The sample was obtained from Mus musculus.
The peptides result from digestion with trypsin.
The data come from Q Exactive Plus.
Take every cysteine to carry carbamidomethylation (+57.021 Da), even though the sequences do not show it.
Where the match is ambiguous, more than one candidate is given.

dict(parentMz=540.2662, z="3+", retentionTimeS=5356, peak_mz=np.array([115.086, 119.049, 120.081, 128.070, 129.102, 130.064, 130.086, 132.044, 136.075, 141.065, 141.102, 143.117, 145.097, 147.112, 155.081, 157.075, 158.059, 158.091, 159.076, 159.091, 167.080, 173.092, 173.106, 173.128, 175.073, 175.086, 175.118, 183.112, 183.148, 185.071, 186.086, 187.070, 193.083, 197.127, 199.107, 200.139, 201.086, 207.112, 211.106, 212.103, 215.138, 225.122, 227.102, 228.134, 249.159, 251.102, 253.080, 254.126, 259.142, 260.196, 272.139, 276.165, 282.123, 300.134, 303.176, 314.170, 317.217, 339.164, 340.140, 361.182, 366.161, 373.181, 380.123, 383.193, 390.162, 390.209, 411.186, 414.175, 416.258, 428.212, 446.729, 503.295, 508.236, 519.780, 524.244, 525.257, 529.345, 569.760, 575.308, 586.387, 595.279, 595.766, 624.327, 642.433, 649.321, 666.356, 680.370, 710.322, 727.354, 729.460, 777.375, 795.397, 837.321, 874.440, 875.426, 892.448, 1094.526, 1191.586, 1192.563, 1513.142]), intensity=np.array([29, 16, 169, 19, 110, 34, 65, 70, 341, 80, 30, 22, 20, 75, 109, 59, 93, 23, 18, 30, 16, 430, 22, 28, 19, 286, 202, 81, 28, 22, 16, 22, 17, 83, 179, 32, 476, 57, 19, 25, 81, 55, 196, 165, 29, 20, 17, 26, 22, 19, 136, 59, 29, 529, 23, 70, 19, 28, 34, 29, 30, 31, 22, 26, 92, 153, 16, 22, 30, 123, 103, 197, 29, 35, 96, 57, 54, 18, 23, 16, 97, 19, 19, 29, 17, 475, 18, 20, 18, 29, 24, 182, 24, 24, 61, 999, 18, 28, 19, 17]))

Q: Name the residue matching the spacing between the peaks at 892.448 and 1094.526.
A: They sit 202.078 apart, and that matches tryptophan (W) with oxidation (residue mass 202.074).

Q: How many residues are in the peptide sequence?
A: The peptide has 13 residues.

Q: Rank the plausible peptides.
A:
1) AELNPW(+15.99)PEYINTR, probability 90%

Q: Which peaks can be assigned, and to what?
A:
| m/z | ion |
|---|---|
| 175.118 | y1 |
| 276.165 | y2 |
| 390.209 | y3 |
| 503.295 | y4 |
| 666.356 | y5 |
| 795.397 | y6 |
| 892.448 | y7 |
| 446.729 | y7^2 |
| 1094.526 | y8 |
| 1191.586 | y9 |
| 201.086 | b2 |
| 314.170 | b3 |
| 428.212 | b4 |
| 158.091 | y1-NH3 |
| 259.142 | y2-NH3 |
| 373.181 | y3-NH3 |
| 649.321 | y5-NH3 |
| 874.440 | y7-H2O |
| 875.426 | y7-NH3 |
| 411.186 | b4-NH3 |
| 508.236 | b5-NH3 |
| 710.322 | b6-NH3 |
| 173.092 | a2 |
| 199.107 | internal PE-CO |
| 200.139 | internal LN-CO |
| 212.103 | internal NP |
| 227.102 | internal PE |
| 228.134 | internal LN |
| 272.139 | internal PW(+15.99)-CO |
| 300.134 | internal PW(+15.99) |
| 390.162 | internal PEY |
| 414.175 | internal NPW(+15.99) |
| 136.075 | imm. Y |
| 159.091 | imm. W |